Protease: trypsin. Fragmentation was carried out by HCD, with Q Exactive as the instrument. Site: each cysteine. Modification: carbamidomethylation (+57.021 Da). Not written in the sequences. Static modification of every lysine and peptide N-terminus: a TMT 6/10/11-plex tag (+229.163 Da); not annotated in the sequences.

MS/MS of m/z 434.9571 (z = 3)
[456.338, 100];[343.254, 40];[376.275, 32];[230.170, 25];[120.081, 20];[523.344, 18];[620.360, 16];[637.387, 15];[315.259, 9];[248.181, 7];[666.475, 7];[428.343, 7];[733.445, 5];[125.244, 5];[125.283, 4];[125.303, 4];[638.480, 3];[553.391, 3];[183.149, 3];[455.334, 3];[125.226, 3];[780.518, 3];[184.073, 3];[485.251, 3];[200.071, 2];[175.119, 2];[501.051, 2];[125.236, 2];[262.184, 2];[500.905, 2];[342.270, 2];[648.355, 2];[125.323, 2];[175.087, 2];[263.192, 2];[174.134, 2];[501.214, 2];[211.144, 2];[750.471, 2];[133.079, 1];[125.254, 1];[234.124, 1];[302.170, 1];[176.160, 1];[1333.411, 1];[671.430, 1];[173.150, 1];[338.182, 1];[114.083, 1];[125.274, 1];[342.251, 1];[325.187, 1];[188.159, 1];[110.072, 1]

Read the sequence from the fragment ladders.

The 3+ precursor ion, m/z 434.9571, has neutral mass 1301.849 Da.

y series (read from the C-terminus; start 19.018, water plus a proton):
y1 376.275: +357.257 = K(+229.16)
y2 523.344: +147.069 = F
y3 637.387: +114.043 = N
y4 750.471: +113.084 = L/I
MH+ exceeds the last y ion by 552.39, corresponding to a gap, not read here

b ladder (N-terminus first), start = proton (1.007):
b1 343.254: +342.247 = L/I with the terminal +229.16
b2 456.338: +113.084 = L/I
b3 553.391: +97.053 = P
b4 666.475: +113.084 = L/I
b5 780.518: +114.043 = N
MH+ minus water minus the last b ion: 504.33 = perhaps F + K(+229.16) (order unknown)

Matched to LLPLNFK, 1301.848 Da calc. The steps do not tell L from I, so the letters chosen there are not shown by the ladders.

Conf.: 99%
Assignments: 456.338: b2+; 343.254: b1+; 376.275: y1+; 230.170: whole tag; 120.081: F immonium; 523.344: y2+; 620.360: y3-NH3+; 637.387: y3+; 315.259: a1+; 666.475: b4+; 428.343: a2+; 733.445: y4-NH3+; 638.480: a4+; 553.391: b3+; 183.149: int(LP-CO); 780.518: b5+; 211.144: int(LP); 750.471: y4+; 325.187: int(PLN)